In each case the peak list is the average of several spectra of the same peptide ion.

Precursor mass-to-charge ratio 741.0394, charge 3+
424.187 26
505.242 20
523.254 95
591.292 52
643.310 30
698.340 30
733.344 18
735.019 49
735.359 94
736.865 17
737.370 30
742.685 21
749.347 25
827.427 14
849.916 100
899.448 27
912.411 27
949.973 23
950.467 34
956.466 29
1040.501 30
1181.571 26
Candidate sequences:
* GAGHTVPEYKPQEALAFYSR, 99%
Modifications: none
Molecular formula: C101H149N27O30
Matched intensity: 94%
Cleavages seen: 11 of 19
Annotation:
- 849.916: y14++
- 523.254: b6
- 735.359: precursor-NH3+++
- 591.292: y10++
- 735.019: precursor-H2O+++
- 950.467: y16++ iso1
- 1040.501: b10
- 643.310: y5
- 698.340: y18+++
- 956.466: y8
- 899.448: y15++
- 912.411: b9
- 1181.571: y10
- 424.187: b5
- 749.347: b8
- 949.973: y16++
- 505.242: b6-H2O
- 733.344: b14++
- 736.865: y12++
- 827.427: y7

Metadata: This sample is of Zea mays origin. Fragmentation was done with CID.